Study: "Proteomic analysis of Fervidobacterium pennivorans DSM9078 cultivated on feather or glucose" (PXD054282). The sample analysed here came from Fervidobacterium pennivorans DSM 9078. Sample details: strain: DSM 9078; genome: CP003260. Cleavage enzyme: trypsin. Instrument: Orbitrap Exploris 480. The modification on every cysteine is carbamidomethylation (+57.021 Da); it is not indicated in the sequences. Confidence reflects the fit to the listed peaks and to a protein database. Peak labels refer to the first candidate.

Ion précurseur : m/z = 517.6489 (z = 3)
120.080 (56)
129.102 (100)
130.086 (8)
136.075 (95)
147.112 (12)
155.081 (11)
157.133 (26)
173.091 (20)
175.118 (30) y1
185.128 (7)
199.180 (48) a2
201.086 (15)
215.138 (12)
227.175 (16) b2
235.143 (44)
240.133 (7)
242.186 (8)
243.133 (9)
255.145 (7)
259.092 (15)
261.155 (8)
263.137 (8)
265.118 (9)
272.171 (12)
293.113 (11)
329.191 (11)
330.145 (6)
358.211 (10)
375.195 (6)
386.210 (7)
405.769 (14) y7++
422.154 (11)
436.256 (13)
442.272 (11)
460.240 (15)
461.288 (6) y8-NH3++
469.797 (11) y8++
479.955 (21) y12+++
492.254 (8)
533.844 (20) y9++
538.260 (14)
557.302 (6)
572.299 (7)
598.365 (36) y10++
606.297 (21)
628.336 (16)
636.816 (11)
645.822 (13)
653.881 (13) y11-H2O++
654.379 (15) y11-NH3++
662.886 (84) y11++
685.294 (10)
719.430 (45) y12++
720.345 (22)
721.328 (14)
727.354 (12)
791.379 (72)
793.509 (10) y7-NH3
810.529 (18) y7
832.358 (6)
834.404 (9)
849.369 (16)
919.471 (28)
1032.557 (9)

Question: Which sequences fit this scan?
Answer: ILEEKQPLVAVRR (99%)
Likely co-fragmented peptide: VYEELKANGYNPR (3+, m/z 518.26): 263.137 -> b2; 272.171 -> y2; 606.297 -> y5; 720.345 -> y6; 791.379 -> y7; 919.471 -> y8; 1032.557 -> y9